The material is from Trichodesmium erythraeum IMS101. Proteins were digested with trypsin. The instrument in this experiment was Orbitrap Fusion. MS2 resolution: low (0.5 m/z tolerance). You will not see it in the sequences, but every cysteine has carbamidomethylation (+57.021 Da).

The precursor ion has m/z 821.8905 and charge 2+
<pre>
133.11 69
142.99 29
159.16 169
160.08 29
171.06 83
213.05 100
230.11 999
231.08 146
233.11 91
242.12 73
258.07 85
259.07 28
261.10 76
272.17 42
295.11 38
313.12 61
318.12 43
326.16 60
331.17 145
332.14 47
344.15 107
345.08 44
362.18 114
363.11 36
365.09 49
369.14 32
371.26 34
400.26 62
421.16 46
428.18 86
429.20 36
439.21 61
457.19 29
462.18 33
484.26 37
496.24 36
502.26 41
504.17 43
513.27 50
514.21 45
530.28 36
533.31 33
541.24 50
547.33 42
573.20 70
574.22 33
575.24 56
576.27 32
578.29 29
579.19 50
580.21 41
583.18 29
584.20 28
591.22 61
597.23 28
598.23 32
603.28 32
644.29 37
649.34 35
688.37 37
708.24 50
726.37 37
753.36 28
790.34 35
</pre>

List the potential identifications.
GLAWLFFGCPYTPN (prob. 0.99)

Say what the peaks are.
133.11 is y1 | 142.99 is a2 | 159.16 is imm W | 171.06 is b2 | 213.05 is y2-NH3 | 230.11 is y2 | 242.12 is b3 | 313.12 is y3-H2O | 331.17 is y3 | 400.26 is a4 | 428.18 is b4 | 513.27 is a5 | 541.24 is b5 | 573.20 is y5-H2O | 591.22 is y5 | 688.37 is b6 | 790.34 is y7-H2O

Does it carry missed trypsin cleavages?
No.

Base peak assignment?
The ion y2 accounts for m/z 230.11: the last 2 residues (PN), charge 1+.